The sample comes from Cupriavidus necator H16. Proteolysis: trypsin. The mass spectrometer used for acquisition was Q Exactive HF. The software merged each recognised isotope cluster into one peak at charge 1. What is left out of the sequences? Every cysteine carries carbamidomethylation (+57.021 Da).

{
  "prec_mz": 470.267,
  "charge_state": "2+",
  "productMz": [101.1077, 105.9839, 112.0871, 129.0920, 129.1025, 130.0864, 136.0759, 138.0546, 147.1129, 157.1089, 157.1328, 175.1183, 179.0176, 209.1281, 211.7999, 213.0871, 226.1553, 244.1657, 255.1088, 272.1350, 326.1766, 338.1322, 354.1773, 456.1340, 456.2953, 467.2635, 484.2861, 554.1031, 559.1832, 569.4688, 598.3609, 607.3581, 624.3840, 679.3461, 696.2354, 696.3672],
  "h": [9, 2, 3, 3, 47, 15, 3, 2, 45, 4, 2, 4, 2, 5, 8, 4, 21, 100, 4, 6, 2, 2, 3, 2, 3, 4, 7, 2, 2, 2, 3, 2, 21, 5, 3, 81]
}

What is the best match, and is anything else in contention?
RDVLPDPK, probability 0.99

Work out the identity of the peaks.
101.1077  Imm-K
112.0871  Imm-R-NH3
129.1025  y1-H2O
130.0864  y1-NH3
147.1129  y1
213.0871  int PD
226.1553  y2-H2O
244.1657  y2
255.1088  b2-NH3
272.1350  b2
354.1773  b3-NH3
456.2953  a4
467.2635  b4-NH3
484.2861  b4
679.3461  b6-NH3
696.3672  b6

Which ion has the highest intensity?
mz=244.1657; ion=y2; description=the last 2 residues (PK), charge 1+